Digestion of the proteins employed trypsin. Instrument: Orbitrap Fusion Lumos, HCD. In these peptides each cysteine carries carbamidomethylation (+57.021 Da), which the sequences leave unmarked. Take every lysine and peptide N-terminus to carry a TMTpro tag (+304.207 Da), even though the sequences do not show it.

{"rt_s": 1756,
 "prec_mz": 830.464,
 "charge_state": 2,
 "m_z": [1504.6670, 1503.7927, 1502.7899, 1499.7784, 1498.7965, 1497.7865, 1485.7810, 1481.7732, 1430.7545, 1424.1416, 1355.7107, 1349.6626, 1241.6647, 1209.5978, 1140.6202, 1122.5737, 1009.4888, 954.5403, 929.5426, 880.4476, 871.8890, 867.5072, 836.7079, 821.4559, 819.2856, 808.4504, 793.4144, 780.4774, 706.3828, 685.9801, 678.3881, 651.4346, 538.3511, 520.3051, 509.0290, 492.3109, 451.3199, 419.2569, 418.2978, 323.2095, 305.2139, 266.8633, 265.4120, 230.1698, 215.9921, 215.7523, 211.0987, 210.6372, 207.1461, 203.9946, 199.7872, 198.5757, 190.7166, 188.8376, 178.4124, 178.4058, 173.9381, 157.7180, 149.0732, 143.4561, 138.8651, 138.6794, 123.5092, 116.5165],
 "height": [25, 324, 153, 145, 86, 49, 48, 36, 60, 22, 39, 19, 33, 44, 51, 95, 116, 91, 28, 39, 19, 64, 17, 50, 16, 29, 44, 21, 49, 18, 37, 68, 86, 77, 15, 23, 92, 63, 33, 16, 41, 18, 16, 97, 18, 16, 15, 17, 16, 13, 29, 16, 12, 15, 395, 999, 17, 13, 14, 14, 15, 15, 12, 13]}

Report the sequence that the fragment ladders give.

Precursor neutral mass is 1658.913 Da (m/z 830.464, charge state 2+).

In the y series, reading runs from the C-terminus and begins at water plus a proton (19.018):
y1 451.3199: +432.3021 = K(+304.21)
y2 538.3511: +87.0312 = S
y3 651.4346: +113.0835 = L/I
y4 780.4774: +129.0428 = E
y5 867.5072: +87.0298 = S
y6 954.5403: +87.0331 = S
y7 1140.6202: +186.0799 = W
y8 1241.6647: +101.0445 = T
Gap from the last y ion to MH+: 418.26 = N with the terminal +304.21

We read the b series from the N-terminus, starting from a proton (1.007):
b1 419.2569: +418.2496 = N with the terminal +304.21
b2 520.3051: +101.0482 = T
b3 706.3828: +186.0777 = W
b4 793.4144: +87.0316 = S
b5 880.4476: +87.0332 = S
b6 1009.4888: +129.0412 = E
b7 1122.5737: +113.0849 = L/I
b8 1209.5978: +87.0241 = S
From the final b ion to the whole peptide (MH+ minus water): 432.31 = K(+304.21)

The assignment is NTWSSELSK, and calculation gives its mass as 1658.912 Da. The ladders do not distinguish L from I.

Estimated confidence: secure, 99%
Peak assignments: {"1009.4888": "b6", "1122.5737": "b7", "451.3199": "y1", "954.5403": "y6", "538.3511": "y2", "520.3051": "b2", "651.4346": "y3", "867.5072": "y5", "419.2569": "b1", "1140.6202": "y7", "821.4559": "precursor-H2O 2+", "706.3828": "b3", "793.4144": "b4", "1209.5978": "b8", "305.2139": "whole tag", "880.4476": "b5", "678.3881": "a3", "1241.6647": "y8", "492.3109": "a2", "780.4774": "y4"}